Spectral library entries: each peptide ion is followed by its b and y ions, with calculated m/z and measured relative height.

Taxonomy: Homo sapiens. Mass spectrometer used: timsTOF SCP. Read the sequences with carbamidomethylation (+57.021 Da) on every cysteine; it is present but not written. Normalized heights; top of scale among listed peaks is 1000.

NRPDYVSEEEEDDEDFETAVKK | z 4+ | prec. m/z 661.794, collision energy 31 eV
445.313; 709 y4
483.231; 1000 b4
546.361; 342 y5
646.294; 641 b5
745.363; 658 b6
822.472; 350 y7
832.395; 615 b7
842.365; 607 y14++
906.887; 803 y15++
950.403; 658 y16++

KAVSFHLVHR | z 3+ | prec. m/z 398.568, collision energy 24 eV
312.178; 720 y2
335.687; 348 b6++
392.229; 483 b7++
404.732; 64 y6++
411.246; 896 y3
448.248; 453 y7++
497.783; 480 y8++
524.330; 1000 y4
533.301; 463 y9++
533.308; 459 b5
661.389; 307 y5
670.367; 30 b6
808.458; 213 y6
882.520; 105 b8
895.490; 125 y7

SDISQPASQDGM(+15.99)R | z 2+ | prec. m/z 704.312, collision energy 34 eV
403.182; 481 b4
709.293; 750 y6
780.331; 1000 y7
877.383; 611 y8
1092.474; 676 y10

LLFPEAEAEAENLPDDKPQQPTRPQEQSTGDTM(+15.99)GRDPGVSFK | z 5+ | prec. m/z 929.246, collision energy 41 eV
294.181; 684 y2
374.244; 790 b3
381.213; 702 y3
471.297; 500 b4
555.274; 667 y10++
605.798; 1000 y11++
634.356; 535 y6
671.376; 640 b6
749.383; 658 y7
1000.499; 535 b9
1105.019; 719 y20++

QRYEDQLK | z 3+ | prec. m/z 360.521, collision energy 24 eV
260.197; 871 y2
285.167; 793 b2
388.255; 1000 y3
448.230; 854 b3
467.225; 939 b7++
476.248; 888 y7++
503.282; 569 y4
577.273; 500 b4
632.325; 526 y5
692.300; 638 b5
795.388; 811 y6
820.358; 741 b6
933.442; 655 b7

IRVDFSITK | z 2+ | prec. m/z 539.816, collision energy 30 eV
248.160; 427 y2
361.245; 456 y3
369.261; 44 b3
448.277; 172 y4
484.288; 730 b4
595.345; 471 y5
631.356; 779 b5
710.372; 245 y6
718.388; 809 b6
809.440; 765 y7
831.472; 1000 b7
932.520; 368 b8

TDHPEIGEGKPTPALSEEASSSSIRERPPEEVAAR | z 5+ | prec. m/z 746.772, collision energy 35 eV
354.141; 472 b3
532.754; 200 b10++
580.236; 392 b5
581.280; 752 b11++
631.804; 800 b12++
693.320; 456 b6
715.849; 888 b14++
750.342; 552 b7
772.391; 1000 b15++
868.452; 376 y8
879.384; 616 b8
936.406; 968 b9
985.998; 816 y18++
1064.501; 168 b10